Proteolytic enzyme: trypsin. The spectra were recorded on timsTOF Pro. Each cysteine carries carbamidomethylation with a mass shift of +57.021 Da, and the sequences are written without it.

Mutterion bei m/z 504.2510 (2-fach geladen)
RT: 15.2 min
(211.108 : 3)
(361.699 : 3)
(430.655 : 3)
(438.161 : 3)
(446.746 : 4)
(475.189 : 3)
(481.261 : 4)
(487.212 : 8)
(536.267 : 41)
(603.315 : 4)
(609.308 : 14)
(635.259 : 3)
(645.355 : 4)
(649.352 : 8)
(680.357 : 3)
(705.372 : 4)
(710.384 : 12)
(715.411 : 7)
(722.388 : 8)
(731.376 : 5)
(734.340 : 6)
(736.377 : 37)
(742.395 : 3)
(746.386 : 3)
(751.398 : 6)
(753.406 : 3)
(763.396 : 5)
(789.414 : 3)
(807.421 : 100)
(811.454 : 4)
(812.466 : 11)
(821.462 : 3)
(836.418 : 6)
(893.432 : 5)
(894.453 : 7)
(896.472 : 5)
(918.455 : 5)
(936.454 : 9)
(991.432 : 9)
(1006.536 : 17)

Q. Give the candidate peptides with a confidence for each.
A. {"AEASLPEYK": "99%"}

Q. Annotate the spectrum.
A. 536.267 y4, 649.352 y5, 736.377 y6, 789.414 y7-H2O, 807.421 y7, 918.455 y8-H2O, 936.454 y8

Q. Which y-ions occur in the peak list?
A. y4, y5, y6, y7 and y8.

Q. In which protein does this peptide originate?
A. Nap family protein (PDIGIT_LOCUS2735, A0A9W4U4G3), residues 198 to 206.